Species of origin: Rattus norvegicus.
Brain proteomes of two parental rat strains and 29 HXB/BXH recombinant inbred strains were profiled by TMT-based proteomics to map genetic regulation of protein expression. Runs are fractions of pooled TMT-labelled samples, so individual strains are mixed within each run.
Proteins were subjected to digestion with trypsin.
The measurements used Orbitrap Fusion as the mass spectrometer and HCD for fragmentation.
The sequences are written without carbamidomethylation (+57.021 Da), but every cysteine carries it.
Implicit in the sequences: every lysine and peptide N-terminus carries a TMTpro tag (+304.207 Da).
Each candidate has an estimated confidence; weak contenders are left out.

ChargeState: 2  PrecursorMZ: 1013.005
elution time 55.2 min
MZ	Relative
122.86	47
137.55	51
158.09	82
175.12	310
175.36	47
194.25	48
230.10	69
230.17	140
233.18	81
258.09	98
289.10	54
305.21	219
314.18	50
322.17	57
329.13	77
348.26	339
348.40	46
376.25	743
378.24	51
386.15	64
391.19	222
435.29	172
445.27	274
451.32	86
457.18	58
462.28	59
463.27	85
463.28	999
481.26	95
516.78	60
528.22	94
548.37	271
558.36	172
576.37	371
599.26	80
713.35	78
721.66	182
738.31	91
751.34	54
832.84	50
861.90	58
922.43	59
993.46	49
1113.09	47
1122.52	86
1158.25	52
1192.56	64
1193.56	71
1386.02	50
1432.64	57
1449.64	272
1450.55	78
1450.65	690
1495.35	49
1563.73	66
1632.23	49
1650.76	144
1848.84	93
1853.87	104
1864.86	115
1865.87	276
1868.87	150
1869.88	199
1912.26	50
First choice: ASLPCAGAAALSMESER
Confidence: 0.99
Mods: only the fixed ones
Formula: C77[13C]7H142N22[15N]2O29S2
Calculated mass: 2023.9992 Da
Explained intensity: 58%
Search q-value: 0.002
Protein match: Cysteine protease ATG4B (Atg4b, A0A0G2QC33)
Location: 185-201
Taxon: Rattus norvegicus
Stretches of unproven order: P4-C5, A6-A8, A10-L11, S12-E14, S15-E16
Peak assignments:
175.12: y1
391.19: y3
738.31: y6
922.43: y8
993.46: y9
1192.56: y12
1449.64: y14
376.25: b1
463.28: b2
576.37: b3
158.09: y1-NH3
445.27: b2-H2O
558.36: b3-H2O
348.26: a1
435.29: a2
548.37: a3
230.10: PC-CO internal
258.09: PC internal
289.10: CAG internal
329.13: PCA internal
386.15: PCAG internal
457.18: PCAGA internal
528.22: PCAGAA internal
305.21: cleaved tag
1193.56: y12 isotope